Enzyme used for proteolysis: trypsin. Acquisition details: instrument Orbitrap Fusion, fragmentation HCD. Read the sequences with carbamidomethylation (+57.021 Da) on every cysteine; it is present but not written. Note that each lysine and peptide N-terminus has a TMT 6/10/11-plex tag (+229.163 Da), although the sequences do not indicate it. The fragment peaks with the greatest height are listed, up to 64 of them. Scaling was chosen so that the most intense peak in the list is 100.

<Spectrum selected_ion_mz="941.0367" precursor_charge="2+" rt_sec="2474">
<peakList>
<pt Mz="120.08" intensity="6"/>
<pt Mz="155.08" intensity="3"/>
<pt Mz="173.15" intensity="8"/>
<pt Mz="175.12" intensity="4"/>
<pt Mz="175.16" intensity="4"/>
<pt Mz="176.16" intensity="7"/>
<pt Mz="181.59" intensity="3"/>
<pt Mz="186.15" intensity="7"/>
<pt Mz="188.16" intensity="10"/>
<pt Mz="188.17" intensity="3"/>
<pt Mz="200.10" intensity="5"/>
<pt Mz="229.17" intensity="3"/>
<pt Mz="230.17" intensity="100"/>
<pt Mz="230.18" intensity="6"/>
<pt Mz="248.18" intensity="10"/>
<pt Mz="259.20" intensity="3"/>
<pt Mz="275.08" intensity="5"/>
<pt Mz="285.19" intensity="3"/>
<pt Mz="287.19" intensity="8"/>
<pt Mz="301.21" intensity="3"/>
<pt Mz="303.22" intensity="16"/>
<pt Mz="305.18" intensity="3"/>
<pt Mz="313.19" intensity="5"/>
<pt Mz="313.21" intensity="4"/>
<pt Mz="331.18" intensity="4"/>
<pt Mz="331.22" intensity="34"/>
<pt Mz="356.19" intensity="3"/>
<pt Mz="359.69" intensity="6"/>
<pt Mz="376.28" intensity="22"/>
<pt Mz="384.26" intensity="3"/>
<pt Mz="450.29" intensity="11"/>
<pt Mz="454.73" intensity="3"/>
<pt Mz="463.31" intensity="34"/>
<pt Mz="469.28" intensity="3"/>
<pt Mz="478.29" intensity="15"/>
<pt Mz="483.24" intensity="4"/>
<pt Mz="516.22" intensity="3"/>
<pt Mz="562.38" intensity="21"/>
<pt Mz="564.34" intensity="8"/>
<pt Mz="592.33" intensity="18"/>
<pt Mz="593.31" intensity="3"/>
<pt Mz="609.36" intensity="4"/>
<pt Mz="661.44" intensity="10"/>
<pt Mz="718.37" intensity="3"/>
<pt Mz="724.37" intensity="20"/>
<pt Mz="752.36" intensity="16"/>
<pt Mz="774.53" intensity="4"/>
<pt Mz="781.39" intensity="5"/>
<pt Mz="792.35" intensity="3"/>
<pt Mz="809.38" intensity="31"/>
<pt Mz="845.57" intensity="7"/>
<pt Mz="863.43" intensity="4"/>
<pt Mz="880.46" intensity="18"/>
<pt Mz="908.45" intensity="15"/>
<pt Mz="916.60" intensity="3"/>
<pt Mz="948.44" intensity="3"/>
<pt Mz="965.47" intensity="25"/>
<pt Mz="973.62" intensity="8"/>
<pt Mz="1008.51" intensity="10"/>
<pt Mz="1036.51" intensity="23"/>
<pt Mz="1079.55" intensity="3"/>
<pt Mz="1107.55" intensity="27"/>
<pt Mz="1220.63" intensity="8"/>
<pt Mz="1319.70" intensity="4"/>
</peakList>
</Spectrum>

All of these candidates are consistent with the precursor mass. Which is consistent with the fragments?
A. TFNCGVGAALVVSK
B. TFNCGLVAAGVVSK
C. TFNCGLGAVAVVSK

Option A: TFNCGVGAALVVSK. b and y ions matched: 19 for A, 11 for B and 11 for C.

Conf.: 0.99
Peak assignments:
| m/z | ion |
|---|---|
| 120.08 | F immonium |
| 200.10 | internal-GAA |
| 230.17 | intact tag |
| 275.08 | internal-NC |
| 303.22 | a1 |
| 313.19 | internal-GAAL |
| 331.22 | b1 |
| 376.28 | y1 |
| 450.29 | a2 |
| 463.31 | y2 |
| 478.29 | b2 |
| 562.38 | y3 |
| 564.34 | a3 |
| 592.33 | b3 |
| 661.44 | y4 |
| 724.37 | a4 |
| 752.36 | b4 |
| 774.53 | y5 |
| 781.39 | a5 |
| 792.35 | b5-NH3 |
| 809.38 | b5 |
| 845.57 | y6 |
| 880.46 | a6 |
| 908.45 | b6 |
| 916.60 | y7 |
| 948.44 | b7-NH3 |
| 965.47 | b7 |
| 973.62 | y8 |
| 1008.51 | a8 |
| 1036.51 | b8 |
| 1079.55 | a9 |
| 1107.55 | b9 |
| 1220.63 | b10 |
| 1319.70 | b11 |